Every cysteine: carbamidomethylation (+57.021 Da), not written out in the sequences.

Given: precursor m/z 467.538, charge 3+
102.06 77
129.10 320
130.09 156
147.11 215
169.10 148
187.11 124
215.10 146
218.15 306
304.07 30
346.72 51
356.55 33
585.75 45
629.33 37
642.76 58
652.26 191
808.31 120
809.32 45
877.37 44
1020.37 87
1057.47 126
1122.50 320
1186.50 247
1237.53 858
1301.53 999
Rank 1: VDEERYDM[Oxidation]EAK
Estimated probability: 99%
Mods: oxidation on M8
Chemical formula: C57H89N15O24S
Calculated mass: 1399.5926 Da
Matched intensity: 83%
Bond coverage: 5 of 10
Source protein: Troponin I type 2a (Skeletal, fast), tandem duplicate 4 isoform X1 (tnni2a.4, A0A8M2BA47)
Residues: 73-83
Precursor neutral mass: 1399.592 Da
Fragment matches:
y10 1301.53
y10-CH4SO 1237.53
y1-H2O 129.10
y9-CH4SO 1122.50
y2 218.15
y9 1186.50
y1 147.11
y1-NH3 130.09
b2 215.10
y8 1057.47
a2 187.11
imm. E 102.06
y10-NH3^2 642.76

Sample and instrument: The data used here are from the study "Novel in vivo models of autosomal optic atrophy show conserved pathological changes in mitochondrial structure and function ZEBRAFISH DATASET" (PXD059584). Material from Danio rerio was analysed. Sample conditions: material: larval heads. enzyme=trypsin. The instrument in this experiment was Q Exactive. These are deconvoluted peaks, so an ion of higher charge, the precursor included, can appear at its 1+ m/z.